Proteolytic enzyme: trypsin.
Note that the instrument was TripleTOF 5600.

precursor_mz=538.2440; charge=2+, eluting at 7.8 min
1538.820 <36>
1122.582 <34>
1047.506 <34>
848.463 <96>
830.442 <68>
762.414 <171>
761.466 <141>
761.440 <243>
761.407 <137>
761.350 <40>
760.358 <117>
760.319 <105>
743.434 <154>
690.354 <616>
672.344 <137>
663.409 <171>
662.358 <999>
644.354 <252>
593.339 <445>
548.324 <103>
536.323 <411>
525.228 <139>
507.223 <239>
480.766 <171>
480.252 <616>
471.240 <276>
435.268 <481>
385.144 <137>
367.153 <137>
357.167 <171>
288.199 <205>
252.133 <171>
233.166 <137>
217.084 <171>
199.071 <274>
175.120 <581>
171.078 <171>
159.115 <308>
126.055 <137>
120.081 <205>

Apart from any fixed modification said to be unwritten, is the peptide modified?
Yes, the peptide bears phosphorylation on S4.

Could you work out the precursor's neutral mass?
1074.473 Da, found by subtracting 1.00728 from the m/z and multiplying the difference by 2.

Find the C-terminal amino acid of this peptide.
Arginine, written R.

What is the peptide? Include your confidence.
* ESVS[+79.9663]GTFIR: 99%

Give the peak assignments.
120.08 imm(F); 175.12 y1; 199.07 b2-18; 217.08 b2; 288.20 y2; 435.27 y3; 536.32 y4; 593.34 y5; 662.36 y6-98; 761.44 y7-98; 848.46 y8-98

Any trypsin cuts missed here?
None present.

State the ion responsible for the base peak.
You are looking at y6-98 at m/z 662.358, which corresponds to the last 6 residues (SGTFIR), charge 1+ after loss of phosphoric acid.

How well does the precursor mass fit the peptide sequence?
By calculation the m/z is 538.2446, which means an error of -1.2 ppm.